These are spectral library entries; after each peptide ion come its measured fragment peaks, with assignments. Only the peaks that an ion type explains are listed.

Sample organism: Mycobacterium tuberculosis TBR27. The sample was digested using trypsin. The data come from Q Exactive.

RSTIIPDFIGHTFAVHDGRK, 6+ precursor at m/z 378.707
120.08	258	immonium F
129.10	92	y(1)-H2O+
130.09	52	y(1)-NH3+
147.11	101	y(1)+
159.09	203	y(4)+++
221.13	104	b(4)-NH3++
296.14	54	int. GHT
306.66	173	y(5)++
317.19	106	a(3)+
320.16	78	int. TFA
345.19	340	b(3)+
360.16	68	int. PDF
360.23	247	y(3)+
409.21	61	int. IGHT
430.28	540	a(4)+
458.27	999	b(4)+
465.25	55	y(8)++
475.26	241	y(4)+
515.77	84	y(9)++
543.36	112	a(5)+
571.36	66	b(5)+
603.81	66	y(11)-H2O++
612.32	158	y(5)+
612.82	76	y(11)++
711.39	49	y(6)+
782.42	89	y(7)+
929.50	101	y(8)+
Certainty: near certain, 99%

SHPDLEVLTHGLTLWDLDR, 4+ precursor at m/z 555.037
158.09	34	y(1)-NH3+
159.09	686	immonium W
167.09	64	int. HG-CO
175.12	328	y(1)+
195.09	123	int. HG
197.10	123	a(2)+
201.12	53	int. DL-CO
207.09	52	b(2)-H2O+
213.09	42	int. PD
225.10	999	b(2)+
229.12	34	int. DL
239.11	26	int. TH
273.12	66	y(2)-NH3+
290.15	101	y(2)+
300.17	13	int. LW
302.11	33	int. WD
344.16	110	y(5)-NH3++
386.20	14	y(3)-NH3+
403.23	354	y(3)+
409.22	34	y(6)++
437.18	17	b(4)+
455.21	36	int. PDLE
501.23	13	y(4)-NH3+
518.26	548	y(4)+
550.26	16	b(5)+
593.80	61	b(11)++
679.31	44	b(6)+
691.85	83	b(13)-H2O++
704.33	251	y(5)+
778.37	14	b(7)+
974.50	17	b(9)-H2O+
1088.58	16	y(9)+
Certainty: near certain, 99%

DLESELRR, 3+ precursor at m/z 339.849
157.11	13	y(1)-H2O+
158.09	50	y(1)-NH3+
175.12	309	y(1)+
189.09	54	int. ES-CO
199.07	49	int. ES-H2O
201.12	999	a(2)+
217.08	21	int. ES
222.66	243	y(3)++
229.12	54	b(2)+
278.17	25	y(4)-H2O++
287.18	23	y(4)++
314.19	98	y(2)-NH3+
330.69	471	y(5)++
386.21	400	y(6)-H2O++
395.21	668	y(6)++
427.28	118	y(3)-NH3+
444.30	24	y(3)+
451.76	53	y(7)++
556.32	59	y(4)-NH3+
643.35	45	y(5)-NH3+
Certainty: near certain, 99%